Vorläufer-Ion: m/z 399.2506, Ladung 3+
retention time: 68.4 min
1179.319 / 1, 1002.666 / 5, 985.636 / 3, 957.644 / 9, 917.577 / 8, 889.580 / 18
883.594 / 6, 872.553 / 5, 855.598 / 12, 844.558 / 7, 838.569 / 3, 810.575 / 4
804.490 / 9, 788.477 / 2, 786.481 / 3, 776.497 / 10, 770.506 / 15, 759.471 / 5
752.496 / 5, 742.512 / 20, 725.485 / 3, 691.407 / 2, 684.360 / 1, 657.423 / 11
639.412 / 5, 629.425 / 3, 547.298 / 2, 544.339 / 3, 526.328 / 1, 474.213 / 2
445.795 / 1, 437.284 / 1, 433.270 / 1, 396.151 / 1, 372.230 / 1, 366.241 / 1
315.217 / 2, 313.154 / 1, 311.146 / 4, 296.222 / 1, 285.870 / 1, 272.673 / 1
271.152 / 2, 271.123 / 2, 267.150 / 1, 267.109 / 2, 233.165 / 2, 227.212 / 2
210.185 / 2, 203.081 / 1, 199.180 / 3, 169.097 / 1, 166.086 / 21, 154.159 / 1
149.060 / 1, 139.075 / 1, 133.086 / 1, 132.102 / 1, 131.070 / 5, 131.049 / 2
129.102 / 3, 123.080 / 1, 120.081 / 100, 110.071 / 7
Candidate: MRKKLILFF
Confidence in the match: secure, 99%
Could also be: n/a
Molecular formula: C59H98N14O10S
Precursor error: -0.9 ppm
Protein's organism: Homo sapiens
Ion assignments:
* 166.086 = y1
* 313.154 = y2
* 544.339 = b4
* 272.673 = b4 2+
* 657.423 = b5
* 770.506 = b6
* 883.594 = b7
* 271.123 = b2-NH3
* 526.328 = b4-H2O
* 639.412 = b5-H2O
* 752.496 = b6-H2O
* 629.425 = a5
* 742.512 = a6
* 855.598 = a7
* 120.081 = immonium F

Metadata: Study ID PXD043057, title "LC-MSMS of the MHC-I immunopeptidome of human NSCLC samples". Sampled organism(s): Homo sapiens. Recorded for this sample: material: lung tumor tissue; clinical group: non-small cell lung carcinoma; extract: MHC class I immunoprecipitation (W6/32), eluted peptides. Was there a digestion step? No, the peptides were measured without protease treatment. Acquisition instrument: orbitrap.